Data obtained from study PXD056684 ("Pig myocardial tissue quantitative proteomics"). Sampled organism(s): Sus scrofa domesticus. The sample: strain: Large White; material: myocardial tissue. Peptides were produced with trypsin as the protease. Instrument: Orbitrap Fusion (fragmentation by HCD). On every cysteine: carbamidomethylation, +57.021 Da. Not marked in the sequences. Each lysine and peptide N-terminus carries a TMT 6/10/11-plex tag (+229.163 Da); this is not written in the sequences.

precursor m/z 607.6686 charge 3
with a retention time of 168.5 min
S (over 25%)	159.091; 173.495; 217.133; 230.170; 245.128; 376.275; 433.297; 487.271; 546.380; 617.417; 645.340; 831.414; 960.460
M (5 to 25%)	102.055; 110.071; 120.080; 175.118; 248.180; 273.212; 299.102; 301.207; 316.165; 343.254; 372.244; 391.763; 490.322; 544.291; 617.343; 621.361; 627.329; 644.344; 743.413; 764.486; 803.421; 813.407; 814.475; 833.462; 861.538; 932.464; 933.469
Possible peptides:
1. AADGTWEPFALGK, 0.99
Monoisotopic mass: 1819.9874 Da | Error: -1.9 ppm | Matched intensity: 82% | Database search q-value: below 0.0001 | Precursor neutral mass: 1819.984 Da | Stretches of unproven order: none
Fragment ions: y1 (376.275), y2 (433.297), y3 (546.380), y4 (617.417), y5 (764.486), y6 (861.538), b1 (301.207), b2 (372.244), b3 (487.271), b4 (544.291), b5 (645.340), b6 (831.414), b7 (960.460), b5-H2O (627.329), b6-H2O (813.407), a1 (273.212), a5 (617.343), a6 (803.421), a7 (932.464), internal PF-CO (217.133), internal PF (245.128), internal PFA (316.165), imm. E (102.055), imm. F (120.080), imm. W (159.091), cleaved tag (230.170)